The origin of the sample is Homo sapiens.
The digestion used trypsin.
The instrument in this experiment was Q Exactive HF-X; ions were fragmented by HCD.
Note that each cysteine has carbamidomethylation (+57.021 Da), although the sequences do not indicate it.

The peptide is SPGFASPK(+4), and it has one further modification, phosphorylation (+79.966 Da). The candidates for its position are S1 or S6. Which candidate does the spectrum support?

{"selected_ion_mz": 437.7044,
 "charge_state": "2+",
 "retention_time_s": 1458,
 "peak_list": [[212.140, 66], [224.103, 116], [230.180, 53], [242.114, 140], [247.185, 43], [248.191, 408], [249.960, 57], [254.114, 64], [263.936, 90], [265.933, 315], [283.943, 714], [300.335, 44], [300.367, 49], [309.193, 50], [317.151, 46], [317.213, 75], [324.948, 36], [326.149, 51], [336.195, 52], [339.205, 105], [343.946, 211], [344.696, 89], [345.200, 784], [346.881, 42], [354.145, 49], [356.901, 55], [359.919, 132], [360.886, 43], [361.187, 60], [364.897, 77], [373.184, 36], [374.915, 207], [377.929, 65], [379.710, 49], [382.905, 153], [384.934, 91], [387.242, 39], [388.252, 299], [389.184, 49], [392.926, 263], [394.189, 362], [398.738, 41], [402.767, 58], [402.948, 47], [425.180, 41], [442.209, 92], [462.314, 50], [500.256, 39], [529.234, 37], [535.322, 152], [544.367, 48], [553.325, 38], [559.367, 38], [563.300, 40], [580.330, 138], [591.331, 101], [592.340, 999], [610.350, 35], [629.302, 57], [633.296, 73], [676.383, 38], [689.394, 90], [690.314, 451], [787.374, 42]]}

The assignment to S6 agrees with b3 at 242.114, y7++ at 394.189 and y6 at 690.314, while the assignment to S1 does not. The site is S6, and the peptide is written SPGFAS(ph)PK(+4).

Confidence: 99%
Identified fragments: 224.103 [b3-H2O]; 230.180 [y2-H2O]; 242.114 [b3]; 248.191 [y2]; 317.151 [y5++]; 317.213 [y3-H3PO4]; 345.200 [y7-H3PO4++]; 361.187 [a4]; 388.252 [y4-H3PO4]; 389.184 [b4]; 394.189 [y7++]; 442.209 [b5-H2O]; 535.322 [y5-H3PO4]; 592.340 [y6-H3PO4]; 633.296 [y5]; 689.394 [y7-H3PO4]; 690.314 [y6]; 787.374 [y7]